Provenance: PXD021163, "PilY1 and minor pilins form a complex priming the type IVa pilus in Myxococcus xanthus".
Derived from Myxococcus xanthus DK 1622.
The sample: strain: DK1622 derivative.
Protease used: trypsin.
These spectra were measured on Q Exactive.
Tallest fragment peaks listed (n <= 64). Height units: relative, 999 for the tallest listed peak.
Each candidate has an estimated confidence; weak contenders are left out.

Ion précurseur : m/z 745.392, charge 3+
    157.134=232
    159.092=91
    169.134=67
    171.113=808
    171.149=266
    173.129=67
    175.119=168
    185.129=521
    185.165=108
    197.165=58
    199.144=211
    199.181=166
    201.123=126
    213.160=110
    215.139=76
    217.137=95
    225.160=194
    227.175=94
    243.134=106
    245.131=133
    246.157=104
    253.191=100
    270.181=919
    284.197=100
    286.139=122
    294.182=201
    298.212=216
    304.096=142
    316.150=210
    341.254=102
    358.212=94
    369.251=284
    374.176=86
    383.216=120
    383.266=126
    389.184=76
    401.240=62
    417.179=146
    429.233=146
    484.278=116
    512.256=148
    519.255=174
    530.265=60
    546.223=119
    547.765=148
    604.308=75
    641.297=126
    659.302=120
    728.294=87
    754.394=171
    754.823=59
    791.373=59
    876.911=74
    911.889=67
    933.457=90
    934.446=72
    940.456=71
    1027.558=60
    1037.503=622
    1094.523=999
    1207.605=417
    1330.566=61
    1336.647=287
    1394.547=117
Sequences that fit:
1. AVVVLGDMLELGPGELEEHAR	90%
Modifications: none; Chemical formula: C97H160N26O32S; Theoretical neutral mass: 2233.1413 Da; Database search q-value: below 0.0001; Protein: UDP-N-acetylmuramoyl-tripeptide--D-alanyl-D-alanine ligase (murF, Q1D0S6); Observed mass: 2233.154 Da; Order taken from the database: A1-V2, G6-L9, G14-E15
Peak annotations:
y(1)	175.119
y(2)	246.157
y(3)	383.216
y(4)	512.256
y(5)	641.297
y(6)	754.394
y(8)	940.456
y(9)	1037.503
y(9)²⁺	519.255
y(10)	1094.523
y(10)²⁺	547.765
y(11)	1207.605
y(11)²⁺	604.308
y(12)	1336.647
y(16)²⁺	876.911
y(17)²⁺	933.457
b(2)	171.113
b(3)	270.181
b(4)	369.251
b(10)	1027.558
a(4)	341.254
int. VV-CO	171.149
int. VL-CO	185.165
int. VV	199.144
int. VL	213.160
int. LE-CO	215.139
int. ML-CO	217.137
int. LE	243.134
int. ML	245.131
int. LGD	286.139
int. VVV	298.212
int. GDM	304.096
int. MLE	374.176
int. LGDM	417.179